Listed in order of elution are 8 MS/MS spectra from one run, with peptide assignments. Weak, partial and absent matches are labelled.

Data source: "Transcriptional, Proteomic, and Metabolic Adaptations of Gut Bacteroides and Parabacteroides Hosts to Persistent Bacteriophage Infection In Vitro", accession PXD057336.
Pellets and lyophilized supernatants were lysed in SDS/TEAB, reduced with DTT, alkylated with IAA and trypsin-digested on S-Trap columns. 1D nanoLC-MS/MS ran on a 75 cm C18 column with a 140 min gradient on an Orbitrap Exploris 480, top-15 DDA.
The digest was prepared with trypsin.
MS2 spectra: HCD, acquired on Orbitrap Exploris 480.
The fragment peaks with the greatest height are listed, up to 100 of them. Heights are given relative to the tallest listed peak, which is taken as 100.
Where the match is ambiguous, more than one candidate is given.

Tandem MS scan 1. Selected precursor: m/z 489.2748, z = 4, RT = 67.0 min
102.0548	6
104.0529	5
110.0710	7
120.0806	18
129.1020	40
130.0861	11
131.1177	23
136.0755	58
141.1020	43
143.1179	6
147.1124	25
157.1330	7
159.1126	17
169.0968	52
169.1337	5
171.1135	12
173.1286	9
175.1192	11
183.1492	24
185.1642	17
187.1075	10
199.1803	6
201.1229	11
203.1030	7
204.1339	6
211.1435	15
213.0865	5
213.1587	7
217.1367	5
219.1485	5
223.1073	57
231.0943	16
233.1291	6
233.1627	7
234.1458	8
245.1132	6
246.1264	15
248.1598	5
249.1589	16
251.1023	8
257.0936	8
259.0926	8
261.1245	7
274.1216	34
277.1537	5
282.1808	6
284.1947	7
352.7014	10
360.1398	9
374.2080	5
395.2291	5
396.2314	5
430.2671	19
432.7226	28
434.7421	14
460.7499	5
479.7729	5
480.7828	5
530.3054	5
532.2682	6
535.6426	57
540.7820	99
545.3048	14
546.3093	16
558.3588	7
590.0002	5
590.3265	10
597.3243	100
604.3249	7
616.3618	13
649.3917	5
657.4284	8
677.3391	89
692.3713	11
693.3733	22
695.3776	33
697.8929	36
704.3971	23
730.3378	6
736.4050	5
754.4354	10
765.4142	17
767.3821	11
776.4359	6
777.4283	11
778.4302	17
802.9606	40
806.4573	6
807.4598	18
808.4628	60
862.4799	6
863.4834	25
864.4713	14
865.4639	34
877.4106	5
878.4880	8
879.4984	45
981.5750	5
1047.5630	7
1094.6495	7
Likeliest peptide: VSYPIYHIN(-17.03)NIVKPVSK
How sure: long shot, 35%
Not ruled out: VSYPIYHINN(-17.03)IVKPVSK (long shot, 35%); something else (long shot, 30%)
Localization is not certain.
Labelled peaks for the first candidate: y1 = 147.1124 | y2 = 234.1458 | y4 = 430.2671 | y5 = 558.3588 | y6 = 657.4284 | y9 = 981.5750 | y10 = 1094.6495 | y11 2+ = 616.3618 | y12 2+ = 697.8929 | y13 2+ = 754.4354 | y14 2+ = 802.9606 | y14 3+ = 535.6426 | y15 3+ = 590.0002 | b2 = 187.1075 | y1-H2O = 129.1020 | y1-NH3 = 130.0861 | b2-H2O = 169.0968 | a2 = 159.1126 | int. YPI = 374.2080 | imm(H) = 110.0710 | imm(Y) = 136.0755

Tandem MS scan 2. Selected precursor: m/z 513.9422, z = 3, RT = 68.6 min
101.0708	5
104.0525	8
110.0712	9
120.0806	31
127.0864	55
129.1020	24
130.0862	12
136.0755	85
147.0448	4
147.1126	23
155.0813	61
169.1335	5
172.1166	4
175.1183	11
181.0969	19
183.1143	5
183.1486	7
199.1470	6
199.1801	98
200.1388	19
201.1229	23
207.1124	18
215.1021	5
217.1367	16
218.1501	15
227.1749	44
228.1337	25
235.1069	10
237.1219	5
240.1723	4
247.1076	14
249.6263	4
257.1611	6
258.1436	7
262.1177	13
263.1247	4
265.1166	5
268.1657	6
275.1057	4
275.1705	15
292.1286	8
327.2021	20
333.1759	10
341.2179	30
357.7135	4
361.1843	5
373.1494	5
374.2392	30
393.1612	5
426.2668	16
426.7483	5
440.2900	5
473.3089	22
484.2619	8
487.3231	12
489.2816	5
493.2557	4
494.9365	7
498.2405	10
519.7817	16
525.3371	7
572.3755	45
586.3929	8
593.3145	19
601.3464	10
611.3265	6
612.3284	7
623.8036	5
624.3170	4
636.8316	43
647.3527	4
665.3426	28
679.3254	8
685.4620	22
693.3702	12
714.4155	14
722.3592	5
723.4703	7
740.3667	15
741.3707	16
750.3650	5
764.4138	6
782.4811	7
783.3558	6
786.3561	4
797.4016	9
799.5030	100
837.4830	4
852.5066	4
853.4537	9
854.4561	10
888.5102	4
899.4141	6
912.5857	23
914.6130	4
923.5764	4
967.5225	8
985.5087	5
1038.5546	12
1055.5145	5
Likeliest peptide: GPLSFADEHVIGVAK
How sure: near certain, 98%
Not ruled out: n/a
Elemental formula: C70H110N18O21; Calculated monoisotopic mass: 1538.8093 Da; Intensity explained: 35%; Source protein: NADH peroxidase (DW712_01635, A0A139LS77); Specificity: one end was not made by the enzyme; Order not shown by the fragments: E8-H9, G12-V13
Labelled peaks: y1 = 147.1126 | y2 = 218.1501 | y4 = 374.2392 | y5 = 487.3231 | y6 = 586.3929 | y8 2+ = 426.7483 | y9 = 967.5225 | y9 2+ = 484.2619 | y10 = 1038.5546 | y10 2+ = 519.7817 | y11 2+ = 593.3145 | y12 2+ = 636.8316 | y13 2+ = 693.3702 | y14 3+ = 494.9365 | b2 = 155.0813 | b3 = 268.1657 | y1-H2O = 129.1020 | y1-NH3 = 130.0862 | y2-H2O = 200.1388 | y2-NH3 = 201.1229 | a2 = 127.0864 | a3 = 240.1723 | int. GVA = 228.1337 | int. IGVA = 341.2179 | imm(H) = 110.0712 | imm(F) = 120.0806

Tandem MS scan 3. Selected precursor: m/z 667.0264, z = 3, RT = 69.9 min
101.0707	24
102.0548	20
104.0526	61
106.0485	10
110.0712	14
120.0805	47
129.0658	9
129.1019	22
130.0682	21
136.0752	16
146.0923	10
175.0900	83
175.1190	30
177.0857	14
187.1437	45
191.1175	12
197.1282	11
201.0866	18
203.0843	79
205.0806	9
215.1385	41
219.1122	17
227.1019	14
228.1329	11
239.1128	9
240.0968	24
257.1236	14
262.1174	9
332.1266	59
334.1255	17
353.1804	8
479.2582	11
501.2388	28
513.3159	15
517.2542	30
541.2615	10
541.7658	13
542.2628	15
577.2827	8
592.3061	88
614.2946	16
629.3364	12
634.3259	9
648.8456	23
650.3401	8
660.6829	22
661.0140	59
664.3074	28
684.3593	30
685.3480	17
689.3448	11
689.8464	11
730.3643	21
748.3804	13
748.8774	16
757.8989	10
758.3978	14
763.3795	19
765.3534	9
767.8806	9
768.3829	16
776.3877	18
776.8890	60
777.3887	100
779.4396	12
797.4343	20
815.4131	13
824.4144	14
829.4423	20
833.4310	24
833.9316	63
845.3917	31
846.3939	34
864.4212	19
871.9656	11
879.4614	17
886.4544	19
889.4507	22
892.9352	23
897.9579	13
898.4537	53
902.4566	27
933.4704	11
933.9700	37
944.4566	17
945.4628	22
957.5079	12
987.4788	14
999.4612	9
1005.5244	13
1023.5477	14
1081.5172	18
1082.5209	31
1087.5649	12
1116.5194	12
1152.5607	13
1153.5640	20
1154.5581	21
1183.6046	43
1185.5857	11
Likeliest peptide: QQLNFALPEGASIKPNDR with an M+1 precursor
How sure: toss-up, 60%
Not ruled out: QQLN(+0.98)FALPEGASIKPNDR (long shot, 25%)
Deamidation and a 13C precursor both add about 1 Da.
Labelled peaks for the first candidate: y1 = 175.1190 | y4 = 501.2388 | y5 = 629.3364 | y7 = 829.4423 | y9 = 957.5079 | y9 2+ = 479.2582 | y11 = 1183.6046 | y11 2+ = 592.3061 | y12 2+ = 648.8456 | y13 2+ = 684.3593 | y14 2+ = 757.8989 | b2 = 257.1236 | b2-H2O = 239.1128 | b2-NH3 = 240.0968 | b3-NH3 = 353.1804 | b5-NH3 = 614.2946 | b7-H2O = 797.4343 | b10-NH3 = 1081.5172 | b11-NH3 = 1152.5607 | a1 = 101.0707 | precursor-H2O 3+ = 660.6829 | precursor-NH3 3+ = 661.0140 | imm(E) = 102.0548 | imm(F) = 120.0805 | y14 2+ M+1 = 758.3978 | b10-NH3 M+1 = 1082.5209 | b11-NH3 M+1 = 1153.5640 | b11-NH3 M+2 = 1154.5581

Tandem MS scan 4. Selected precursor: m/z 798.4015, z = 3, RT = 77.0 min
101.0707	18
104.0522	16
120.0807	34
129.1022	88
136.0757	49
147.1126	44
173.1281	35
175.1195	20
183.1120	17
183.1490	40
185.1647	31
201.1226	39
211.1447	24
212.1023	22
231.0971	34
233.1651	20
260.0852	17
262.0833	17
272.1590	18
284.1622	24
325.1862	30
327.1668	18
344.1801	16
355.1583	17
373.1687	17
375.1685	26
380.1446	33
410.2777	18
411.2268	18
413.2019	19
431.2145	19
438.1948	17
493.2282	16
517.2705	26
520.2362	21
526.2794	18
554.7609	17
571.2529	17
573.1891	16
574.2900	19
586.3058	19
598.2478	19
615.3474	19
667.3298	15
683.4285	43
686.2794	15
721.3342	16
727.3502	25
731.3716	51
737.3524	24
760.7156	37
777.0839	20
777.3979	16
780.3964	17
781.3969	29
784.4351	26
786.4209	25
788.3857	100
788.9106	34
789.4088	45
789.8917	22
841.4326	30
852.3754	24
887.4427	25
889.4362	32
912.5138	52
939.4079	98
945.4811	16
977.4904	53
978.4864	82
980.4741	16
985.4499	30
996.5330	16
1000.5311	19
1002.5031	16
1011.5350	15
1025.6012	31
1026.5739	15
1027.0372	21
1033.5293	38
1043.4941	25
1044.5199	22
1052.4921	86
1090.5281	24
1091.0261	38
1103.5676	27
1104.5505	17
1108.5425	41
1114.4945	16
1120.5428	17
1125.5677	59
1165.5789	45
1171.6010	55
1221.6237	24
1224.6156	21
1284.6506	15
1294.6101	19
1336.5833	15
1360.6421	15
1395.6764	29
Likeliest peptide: TM(+15.99)YGVTKVTTELLSDYYYTK with an M+1 precursor
How sure: very likely, 90%
Not ruled out: n/a
Elemental formula: C109H166N22O36S; Calculated monoisotopic mass: 2391.1556 Da; Intensity explained: 21%; Order not shown by the fragments: T1-T9, Y18-T19
Labelled peaks: y1 = 147.1126 | y3 = 411.2268 | y4 = 574.2900 | y5 = 737.3524 | y6 = 852.3754 | y7 = 939.4079 | y8 = 1052.4921 | y9 = 1165.5789 | y10 = 1294.6101 | y11 = 1395.6764 | y1-H2O = 129.1022 | y13-NH3 2+ = 789.8917 | b9-NH3 = 980.4741 | imm(M) = 104.0522 | imm(Y) = 136.0757

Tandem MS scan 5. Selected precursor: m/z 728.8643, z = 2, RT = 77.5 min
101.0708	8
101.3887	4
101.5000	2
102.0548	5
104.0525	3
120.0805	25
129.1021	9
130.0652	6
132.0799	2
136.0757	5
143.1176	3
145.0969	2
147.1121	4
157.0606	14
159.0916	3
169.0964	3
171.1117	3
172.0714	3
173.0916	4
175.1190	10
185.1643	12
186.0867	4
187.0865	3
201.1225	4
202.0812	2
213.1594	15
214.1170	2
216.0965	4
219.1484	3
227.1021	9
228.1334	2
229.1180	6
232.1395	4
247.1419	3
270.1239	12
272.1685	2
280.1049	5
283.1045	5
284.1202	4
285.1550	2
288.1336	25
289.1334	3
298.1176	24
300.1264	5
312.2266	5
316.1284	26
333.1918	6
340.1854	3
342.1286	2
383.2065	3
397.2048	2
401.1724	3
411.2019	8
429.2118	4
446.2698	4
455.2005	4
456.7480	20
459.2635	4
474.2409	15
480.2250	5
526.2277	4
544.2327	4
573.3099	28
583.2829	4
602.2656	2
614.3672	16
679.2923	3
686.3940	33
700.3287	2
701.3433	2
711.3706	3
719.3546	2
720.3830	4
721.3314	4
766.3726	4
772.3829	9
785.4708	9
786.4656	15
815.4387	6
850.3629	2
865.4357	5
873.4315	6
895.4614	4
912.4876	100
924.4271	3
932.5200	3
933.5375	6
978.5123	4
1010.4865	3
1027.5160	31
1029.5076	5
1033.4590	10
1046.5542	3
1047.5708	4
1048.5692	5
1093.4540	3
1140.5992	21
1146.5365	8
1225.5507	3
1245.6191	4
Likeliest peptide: EWLDPEINAVNR with an M+1 precursor
How sure: near certain, 99%
Not ruled out: n/a
Elemental formula: C64H98N18O21; Calculated monoisotopic mass: 1454.7154 Da; Intensity explained: 52%; Order not shown by the fragments: E1-W2, A9-N11
Labelled peaks: y1 = 175.1190 | y4 = 459.2635 | y5 = 573.3099 | y6 = 686.3940 | y7 = 815.4387 | y8 = 912.4876 | y8 2+ = 456.7480 | y9 = 1027.5160 | y10 = 1140.5992 | b2 = 316.1284 | b3 = 429.2118 | y8-NH3 = 895.4614 | y9-NH3 = 1010.4865 | b2-H2O = 298.1176 | b3-H2O = 411.2019 | b4-H2O = 526.2277 | a1 = 102.0548 | a2 = 288.1336 | precursor-H2O 2+ = 719.3546 | int. AV-CO = 143.1176 | int. AV = 171.1117 | int. NA = 186.0867 | int. LD-CO = 201.1225 | int. VN = 214.1170 | int. PE = 227.1021 | int. IN = 228.1334 | int. LD = 229.1180 | int. NAV = 285.1550 | int. PEI = 340.1854 | int. DPE = 342.1286 | imm(W) = 159.0916

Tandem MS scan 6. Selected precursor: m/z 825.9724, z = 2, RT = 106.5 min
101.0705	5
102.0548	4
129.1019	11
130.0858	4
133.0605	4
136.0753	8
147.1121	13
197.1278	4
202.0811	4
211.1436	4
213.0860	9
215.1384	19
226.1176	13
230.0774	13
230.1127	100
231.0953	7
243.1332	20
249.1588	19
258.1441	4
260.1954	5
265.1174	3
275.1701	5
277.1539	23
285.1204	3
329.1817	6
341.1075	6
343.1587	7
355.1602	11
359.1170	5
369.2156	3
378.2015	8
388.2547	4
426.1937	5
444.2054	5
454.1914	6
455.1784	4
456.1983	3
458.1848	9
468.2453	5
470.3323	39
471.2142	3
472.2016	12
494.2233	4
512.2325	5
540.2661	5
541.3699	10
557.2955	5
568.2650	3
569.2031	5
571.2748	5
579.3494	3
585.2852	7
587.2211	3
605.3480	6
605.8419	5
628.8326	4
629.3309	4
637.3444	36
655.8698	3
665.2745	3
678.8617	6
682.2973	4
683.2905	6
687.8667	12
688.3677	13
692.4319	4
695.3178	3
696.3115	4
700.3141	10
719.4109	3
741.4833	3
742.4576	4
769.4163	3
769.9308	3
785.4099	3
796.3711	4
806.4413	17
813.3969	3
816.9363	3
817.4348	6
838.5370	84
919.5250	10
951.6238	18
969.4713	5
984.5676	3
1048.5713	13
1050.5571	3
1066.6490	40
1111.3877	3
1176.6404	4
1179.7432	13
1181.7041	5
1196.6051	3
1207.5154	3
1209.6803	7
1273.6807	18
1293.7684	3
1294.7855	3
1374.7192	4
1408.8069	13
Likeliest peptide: IENN(+0.98)IDLPSLAPLIK
How sure: very likely, 85%
Not ruled out: IEN(+0.98)NIDIPSLAPLIK (long shot, 15%)
Elemental formula: C75H127N17O24; Calculated monoisotopic mass: 1649.9240 Da; Intensity explained: 44%; Order not shown by the fragments: N3-N4, S9-L10, P12-L13
Labelled peaks for the first candidate: y1 = 147.1121 | y2 = 260.1954 | y4 = 470.3323 | y5 = 541.3699 | y7 = 741.4833 | y8 = 838.5370 | y9 = 951.6238 | y10 = 1066.6490 | y11 = 1179.7432 | y13 = 1408.8069 | y14 2+ = 769.4163 | b2 = 243.1332 | b4 = 472.2016 | b5 = 585.2852 | b6 = 700.3141 | b7 = 813.3969 | y1-H2O = 129.1019 | y1-NH3 = 130.0858 | b4-H2O = 454.1914 | b4-NH3 = 455.1784 | b5-NH3 = 568.2650 | b6-H2O = 682.2973 | b6-NH3 = 683.2905 | b7-NH3 = 796.3711 | b13-NH3 = 1374.7192 | a2 = 215.1384 | a3 = 329.1817 | a4 = 444.2054 | a5 = 557.2955 | int. ENN(+0.98)-H2O = 341.1075 | int. NN(+0.98)I = 343.1587 | int. ENN(+0.98) = 359.1170 | int. NN(+0.98)ID = 458.1848 | int. PSLAPL = 579.3494 | imm(E) = 102.0548

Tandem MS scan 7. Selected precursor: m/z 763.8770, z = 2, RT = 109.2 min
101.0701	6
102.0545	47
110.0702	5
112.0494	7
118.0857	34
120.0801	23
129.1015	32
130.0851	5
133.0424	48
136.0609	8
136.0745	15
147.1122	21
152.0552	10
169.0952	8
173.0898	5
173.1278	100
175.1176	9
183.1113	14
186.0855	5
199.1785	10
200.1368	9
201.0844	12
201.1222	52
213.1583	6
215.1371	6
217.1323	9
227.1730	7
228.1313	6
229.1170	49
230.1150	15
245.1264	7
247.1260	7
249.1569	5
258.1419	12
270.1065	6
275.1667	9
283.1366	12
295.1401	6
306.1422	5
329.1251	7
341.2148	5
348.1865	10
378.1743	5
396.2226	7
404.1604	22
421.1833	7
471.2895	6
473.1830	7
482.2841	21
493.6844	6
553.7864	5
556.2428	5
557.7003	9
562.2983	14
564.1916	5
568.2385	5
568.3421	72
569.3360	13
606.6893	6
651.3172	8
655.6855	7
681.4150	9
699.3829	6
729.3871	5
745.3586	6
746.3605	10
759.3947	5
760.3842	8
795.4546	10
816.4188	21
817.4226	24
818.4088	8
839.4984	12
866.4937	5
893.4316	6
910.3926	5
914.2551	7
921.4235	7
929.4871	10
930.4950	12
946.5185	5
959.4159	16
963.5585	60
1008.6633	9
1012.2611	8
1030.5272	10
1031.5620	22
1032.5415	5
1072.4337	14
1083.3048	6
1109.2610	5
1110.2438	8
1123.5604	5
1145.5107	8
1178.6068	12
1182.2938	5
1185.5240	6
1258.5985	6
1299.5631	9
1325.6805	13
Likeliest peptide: C(+39.99)FLC(+57.02)PANLPPVQK
How sure: likely, 70%
Not ruled out: something else (long shot, 30%)
Labelled peaks: y1 = 147.1122 | y2 = 275.1667 | y4 = 471.2895 | y5 = 568.3421 | y6 = 681.4150 | y6 2+ = 341.2148 | y7 = 795.4546 | y8 = 866.4937 | y9 = 963.5585 | y9 2+ = 482.2841 | y10 2+ = 562.2983 | b3 = 404.1604 | b4 = 564.1916 | b8 = 959.4159 | y1-H2O = 129.1015 | y1-NH3 = 130.0851 | y2-NH3 = 258.1419 | y9-NH3 = 946.5185 | y10-NH3 2+ = 553.7864 | int. PAN = 283.1366 | int. C(+57.02)PA = 329.1251 | int. PANL = 396.2226 | imm(Q) = 101.0701 | imm(F) = 120.0801 | imm(C(cam)) = 133.0424

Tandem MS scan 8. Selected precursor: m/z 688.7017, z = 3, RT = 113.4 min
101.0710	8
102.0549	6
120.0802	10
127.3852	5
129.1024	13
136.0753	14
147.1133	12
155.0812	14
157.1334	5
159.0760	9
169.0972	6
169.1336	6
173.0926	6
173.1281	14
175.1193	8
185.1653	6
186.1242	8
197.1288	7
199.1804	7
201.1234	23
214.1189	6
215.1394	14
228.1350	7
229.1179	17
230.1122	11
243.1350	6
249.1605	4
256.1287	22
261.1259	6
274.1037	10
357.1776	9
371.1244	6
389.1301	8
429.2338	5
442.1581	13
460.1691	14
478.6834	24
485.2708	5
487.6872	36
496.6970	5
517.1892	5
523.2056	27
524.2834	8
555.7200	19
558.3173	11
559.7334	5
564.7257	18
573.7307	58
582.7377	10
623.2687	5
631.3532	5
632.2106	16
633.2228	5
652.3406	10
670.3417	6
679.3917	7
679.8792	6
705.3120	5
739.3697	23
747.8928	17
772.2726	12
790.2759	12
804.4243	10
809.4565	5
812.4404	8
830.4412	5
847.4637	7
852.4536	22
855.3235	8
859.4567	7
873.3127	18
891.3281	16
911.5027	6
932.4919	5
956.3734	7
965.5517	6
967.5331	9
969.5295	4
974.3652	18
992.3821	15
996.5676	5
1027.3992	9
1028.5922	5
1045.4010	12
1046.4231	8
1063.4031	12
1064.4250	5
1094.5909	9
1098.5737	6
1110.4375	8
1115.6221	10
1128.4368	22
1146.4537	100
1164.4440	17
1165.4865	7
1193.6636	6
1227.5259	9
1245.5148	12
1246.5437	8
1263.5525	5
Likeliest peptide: VEVTPASSVVEIISQSVYR with an M+1 precursor
How sure: very likely, 90%
Not ruled out: n/a
Elemental formula: C91H151N23O31; Calculated monoisotopic mass: 2062.0946 Da; Intensity explained: 16%; Order not shown by the fragments: V1-E2, V3-T4, P5-V9, S16-Y18
Labelled peaks: y1 = 175.1193 | y4 = 524.2834 | y5 = 652.3406 | y6 = 739.3697 | y7 = 852.4536 | y8 = 965.5517 | y9 = 1094.5909 | y10 = 1193.6636 | b2 = 229.1179 | b4 = 429.2338 | b10 = 969.5295 | b11 = 1098.5737 | y16-H2O 2+ = 859.4567 | a2 = 201.1234 | imm(Q) = 101.0710 | imm(E) = 102.0549 | imm(Y) = 136.0753